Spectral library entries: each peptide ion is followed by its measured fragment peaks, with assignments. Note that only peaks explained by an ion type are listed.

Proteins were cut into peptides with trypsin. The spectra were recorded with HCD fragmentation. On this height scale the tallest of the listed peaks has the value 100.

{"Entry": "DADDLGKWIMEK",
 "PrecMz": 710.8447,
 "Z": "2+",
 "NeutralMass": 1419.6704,
 "MZ": [159.077, 159.092, 186.125, 187.072, 258.145, 276.156, 284.086, 302.098, 407.198, 417.126, 502.782, 520.277, 530.207, 560.301, 587.227, 617.810, 618.311, 653.332, 697.328, 701.838, 706.361, 715.333, 834.450, 891.472, 901.414, 1004.560, 1014.494, 1119.591, 1145.517, 1234.603],
 "intensity": [100, 14, 18, 89, 50, 26, 13, 43, 67, 84, 16, 27, 17, 25, 11, 19, 19, 26, 8, 10, 60, 16, 18, 93, 32, 22, 26, 20, 12, 18],
 "label": ["a2", "imm(W)", "internal GK", "b2", "y2-18", "y2", "b3-18", "b3", "y3", "b4", "y8(2+)", "y4", "b5", "y9(2+)", "b6", "y10(2+)", "y10(2+) 13C", "y11(2+)", "b7-18", "precursor-18(2+)", "y5", "b7", "y6", "y7", "b8", "y8", "b9", "y9", "b10", "y10"]}
Match confidence: 99%

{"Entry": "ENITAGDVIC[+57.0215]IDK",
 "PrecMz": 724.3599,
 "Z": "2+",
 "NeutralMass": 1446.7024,
 "MZ": [216.099, 226.083, 244.093, 262.141, 440.214, 535.256, 648.350, 747.422, 862.443, 919.455, 990.493, 1091.547],
 "intensity": [16, 55, 100, 20, 21, 44, 28, 26, 15, 58, 51, 71],
 "label": ["a2", "b2-18", "b2", "y2", "b4-18", "y4", "y5", "y6", "y7", "y8", "y9", "y10"]}
Match confidence: 99%

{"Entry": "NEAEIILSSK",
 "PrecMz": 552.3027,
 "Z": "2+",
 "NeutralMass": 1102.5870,
 "MZ": [129.102, 130.086, 147.113, 173.093, 173.129, 183.113, 199.181, 201.087, 201.124, 215.140, 216.098, 216.135, 226.083, 227.175, 234.146, 243.135, 244.093, 298.104, 314.172, 315.130, 321.178, 427.257, 434.262, 444.174, 547.346, 660.430, 771.463, 789.476, 860.511],
 "intensity": [67, 29, 59, 9, 15, 9, 12, 14, 9, 14, 100, 9, 37, 11, 21, 13, 83, 14, 23, 32, 61, 15, 55, 12, 55, 37, 13, 43, 73],
 "label": ["y1-18", "y1-17", "y1", "internal EA-28", "internal LS-28", "internal LS-18", "internal II-28", "internal EA", "internal LS", "internal EI-28", "a2", "y2-18", "b2-18", "internal II", "y2", "internal EI", "b2", "b3-17", "internal AEI", "b3", "y3", "internal AEII", "y4", "b4", "y5", "y6", "y7-18", "y7", "y8"]}
Match confidence: 99%